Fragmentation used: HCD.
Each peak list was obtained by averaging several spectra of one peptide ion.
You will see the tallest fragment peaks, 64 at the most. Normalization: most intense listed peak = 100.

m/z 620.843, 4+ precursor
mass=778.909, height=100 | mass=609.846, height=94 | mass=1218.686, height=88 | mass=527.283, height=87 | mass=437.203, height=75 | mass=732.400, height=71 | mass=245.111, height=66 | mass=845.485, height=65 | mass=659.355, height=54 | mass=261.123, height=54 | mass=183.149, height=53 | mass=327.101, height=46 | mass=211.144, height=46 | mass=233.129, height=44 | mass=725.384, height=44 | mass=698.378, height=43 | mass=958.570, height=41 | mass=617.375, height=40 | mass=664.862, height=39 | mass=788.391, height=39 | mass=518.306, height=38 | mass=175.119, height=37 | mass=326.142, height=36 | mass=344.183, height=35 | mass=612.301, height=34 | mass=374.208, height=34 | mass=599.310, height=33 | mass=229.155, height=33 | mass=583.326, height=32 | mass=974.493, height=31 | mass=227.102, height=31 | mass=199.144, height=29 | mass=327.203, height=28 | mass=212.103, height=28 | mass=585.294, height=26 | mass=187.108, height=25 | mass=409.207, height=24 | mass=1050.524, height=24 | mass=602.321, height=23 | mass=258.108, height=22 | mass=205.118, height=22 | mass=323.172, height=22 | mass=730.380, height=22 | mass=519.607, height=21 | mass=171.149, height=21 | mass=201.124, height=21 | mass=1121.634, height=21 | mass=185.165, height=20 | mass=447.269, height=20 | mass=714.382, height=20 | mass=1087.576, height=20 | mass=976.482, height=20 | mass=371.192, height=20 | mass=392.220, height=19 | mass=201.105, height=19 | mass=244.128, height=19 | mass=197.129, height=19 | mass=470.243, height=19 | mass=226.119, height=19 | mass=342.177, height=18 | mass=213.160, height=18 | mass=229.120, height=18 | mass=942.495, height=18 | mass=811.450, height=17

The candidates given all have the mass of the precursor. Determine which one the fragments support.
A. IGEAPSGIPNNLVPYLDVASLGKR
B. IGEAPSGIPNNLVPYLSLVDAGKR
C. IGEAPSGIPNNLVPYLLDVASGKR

Answer: C
Matches among the b and y ions: 11 for A, 11 for B and 14 for C.

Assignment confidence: 0.99
Fragment annotation:
| m/z | ion |
|---|---|
| 175.119 | y1 |
| 258.108 | int(GEA) |
| 326.142 | int(PNN) |
| 327.203 | int(NLV) |
| 342.177 | int(NNL) |
| 371.192 | b4 |
| 374.208 | int(PYL) |
| 447.269 | y4 |
| 518.306 | y5 |
| 602.321 | int(PYLLD) |
| 609.846 | y11++ |
| 612.301 | b7 |
| 617.375 | y6 |
| 725.384 | b8 |
| 732.400 | y7 |
| 845.485 | y8 |
| 958.570 | y9 |
| 1050.524 | b11 |
| 1121.634 | y10 |
| 1218.686 | y11 |